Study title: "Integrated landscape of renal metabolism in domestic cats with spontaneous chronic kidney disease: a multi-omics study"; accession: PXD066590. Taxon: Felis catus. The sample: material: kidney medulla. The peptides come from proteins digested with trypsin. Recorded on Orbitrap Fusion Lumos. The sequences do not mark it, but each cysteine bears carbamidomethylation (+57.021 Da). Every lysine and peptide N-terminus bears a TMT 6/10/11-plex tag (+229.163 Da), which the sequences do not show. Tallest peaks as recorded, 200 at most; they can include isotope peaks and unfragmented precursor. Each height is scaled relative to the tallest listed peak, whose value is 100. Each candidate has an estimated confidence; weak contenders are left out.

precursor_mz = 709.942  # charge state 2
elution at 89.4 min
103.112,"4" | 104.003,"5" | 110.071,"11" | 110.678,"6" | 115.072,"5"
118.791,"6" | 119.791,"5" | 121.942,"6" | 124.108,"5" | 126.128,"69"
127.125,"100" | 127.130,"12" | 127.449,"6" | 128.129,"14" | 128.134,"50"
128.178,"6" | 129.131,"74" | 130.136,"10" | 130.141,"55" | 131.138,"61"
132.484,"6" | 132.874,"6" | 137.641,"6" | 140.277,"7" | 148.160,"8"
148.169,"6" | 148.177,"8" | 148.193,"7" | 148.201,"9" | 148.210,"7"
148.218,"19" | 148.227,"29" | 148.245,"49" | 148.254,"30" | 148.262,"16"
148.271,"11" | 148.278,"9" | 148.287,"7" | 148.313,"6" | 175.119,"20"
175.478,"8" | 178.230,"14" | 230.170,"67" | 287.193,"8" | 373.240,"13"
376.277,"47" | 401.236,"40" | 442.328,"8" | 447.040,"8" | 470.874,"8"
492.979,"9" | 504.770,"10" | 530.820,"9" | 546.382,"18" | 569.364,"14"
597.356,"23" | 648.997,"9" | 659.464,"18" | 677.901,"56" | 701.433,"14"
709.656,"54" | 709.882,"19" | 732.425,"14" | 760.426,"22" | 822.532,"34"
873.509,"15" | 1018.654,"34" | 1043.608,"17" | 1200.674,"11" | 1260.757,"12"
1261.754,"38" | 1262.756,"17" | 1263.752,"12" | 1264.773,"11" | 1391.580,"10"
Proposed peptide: GNPVYLGIK
Probability: 99%
Molecular formula: C61[13C]8H113N13[15N]2O16
Backbone bonds with an ion: 6 of 8
From protein: Interleukin-1 (IL36G, A0ABI7W4F0)
Location: 182-190
Stretches of unproven order: P3-V4, G7-I8
Matched peaks: 126.128: tag reporter, 127.125: tag reporter, 127.130: tag reporter, 128.129: tag reporter, 128.134: tag reporter, 129.131: tag reporter, 130.136: tag reporter, 130.141: tag reporter, 131.138: tag reporter, 230.170: tag ion, 287.193: b1, 373.240: a2, 376.277: y1, 401.236: b2, 546.382: y3, 569.364: a4, 597.356: b4, 659.464: y4, 701.433: parent-NH3++, 732.425: a5, 760.426: b5, 822.532: y5, 873.509: b6, 1018.654: y7, 1043.608: b8